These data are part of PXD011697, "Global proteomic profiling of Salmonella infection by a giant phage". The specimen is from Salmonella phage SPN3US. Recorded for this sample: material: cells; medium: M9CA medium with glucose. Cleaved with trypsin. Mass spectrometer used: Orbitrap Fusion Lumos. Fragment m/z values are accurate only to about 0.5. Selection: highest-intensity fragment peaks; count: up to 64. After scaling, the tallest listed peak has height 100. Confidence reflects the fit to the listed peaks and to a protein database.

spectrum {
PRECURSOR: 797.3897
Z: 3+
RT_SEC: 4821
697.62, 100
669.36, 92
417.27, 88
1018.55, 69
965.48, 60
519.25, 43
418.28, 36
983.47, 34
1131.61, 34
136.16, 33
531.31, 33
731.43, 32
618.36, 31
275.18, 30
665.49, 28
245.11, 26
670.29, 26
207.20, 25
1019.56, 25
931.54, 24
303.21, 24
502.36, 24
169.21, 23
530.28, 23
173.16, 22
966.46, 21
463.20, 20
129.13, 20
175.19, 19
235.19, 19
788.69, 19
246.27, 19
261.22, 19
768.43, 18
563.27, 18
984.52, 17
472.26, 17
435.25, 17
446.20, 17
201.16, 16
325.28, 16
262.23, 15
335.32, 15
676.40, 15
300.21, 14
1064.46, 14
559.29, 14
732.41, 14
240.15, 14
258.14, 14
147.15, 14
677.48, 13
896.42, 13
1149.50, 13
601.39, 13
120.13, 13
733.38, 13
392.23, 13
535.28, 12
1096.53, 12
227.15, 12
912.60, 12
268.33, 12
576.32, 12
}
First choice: AYEQAIM(+15.99)PVQM(+15.99)ISQVPYFSR (confidence 98%)
Mods: oxidation on M7 and oxidation on M11
Calculated mass: 2389.1446 Da
Cleavages seen: 9 of 19
Precursor neutral mass: 2389.147 Da
What each peak is: 120.13 F immonium, 136.16 Y immonium, 175.19 y(1), 207.20 a(2), 235.19 b(2), 245.11 y(2)-17, 335.32 y(5)^2, 392.23 y(3)-17, 535.28 a(5), 563.27 b(5), 669.36 y(5), 670.29 y(5) M+1, 676.40 b(6), 768.43 y(6), 896.42 y(7), 983.47 y(8), 984.52 y(8) M+1, 1096.53 y(9)